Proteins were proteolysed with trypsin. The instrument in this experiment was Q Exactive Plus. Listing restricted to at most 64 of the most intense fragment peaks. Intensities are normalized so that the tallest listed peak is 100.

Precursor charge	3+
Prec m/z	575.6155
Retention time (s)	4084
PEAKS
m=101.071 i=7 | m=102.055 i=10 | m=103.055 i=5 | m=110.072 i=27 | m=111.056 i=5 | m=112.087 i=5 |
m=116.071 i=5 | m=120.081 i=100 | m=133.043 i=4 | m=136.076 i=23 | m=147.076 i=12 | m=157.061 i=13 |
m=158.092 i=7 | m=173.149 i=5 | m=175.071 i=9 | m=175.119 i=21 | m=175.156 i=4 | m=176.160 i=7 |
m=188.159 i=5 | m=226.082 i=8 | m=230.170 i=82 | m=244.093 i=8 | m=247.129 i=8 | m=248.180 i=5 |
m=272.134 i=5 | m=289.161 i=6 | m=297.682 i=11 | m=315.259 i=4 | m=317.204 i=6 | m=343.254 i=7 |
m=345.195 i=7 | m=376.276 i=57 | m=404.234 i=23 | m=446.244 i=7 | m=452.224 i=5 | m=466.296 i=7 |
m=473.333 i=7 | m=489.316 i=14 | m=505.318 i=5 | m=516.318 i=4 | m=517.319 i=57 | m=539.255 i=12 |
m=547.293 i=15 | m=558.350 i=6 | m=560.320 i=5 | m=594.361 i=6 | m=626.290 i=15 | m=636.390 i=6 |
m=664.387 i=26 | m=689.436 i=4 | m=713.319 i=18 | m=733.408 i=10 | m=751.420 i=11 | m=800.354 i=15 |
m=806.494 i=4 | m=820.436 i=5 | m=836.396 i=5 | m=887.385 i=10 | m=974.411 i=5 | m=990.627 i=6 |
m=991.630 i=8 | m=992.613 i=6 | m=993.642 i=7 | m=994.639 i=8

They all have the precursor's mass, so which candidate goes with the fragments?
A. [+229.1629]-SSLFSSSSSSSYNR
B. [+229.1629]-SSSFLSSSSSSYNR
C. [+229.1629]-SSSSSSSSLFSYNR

Answer: A, [+229.1629]-SSLFSSSSSSSYNR. b and y ions with a match: 14 for A, 12 for B and 6 for C.

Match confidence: 0.99
Peak identities: 112.087 is immonium R-NH3, 120.081 is immonium F, 136.076 is immonium Y, 147.076 is int(SS-CO), 157.061 is int(SS-H2O), 158.092 is y1-NH3, 175.071 is int(SS), 175.119 is y1, 230.170 is cleaved tag, 272.134 is y2-NH3, 289.161 is y2, 317.204 is b1, 404.234 is b2, 452.224 is y3, 517.319 is b3, 539.255 is y4, 626.290 is y5, 636.390 is a4, 664.387 is b4, 713.319 is y6, 733.408 is b5-H2O, 751.420 is b5, 800.354 is y7, 820.436 is b6-H2O, 887.385 is y8, 974.411 is y9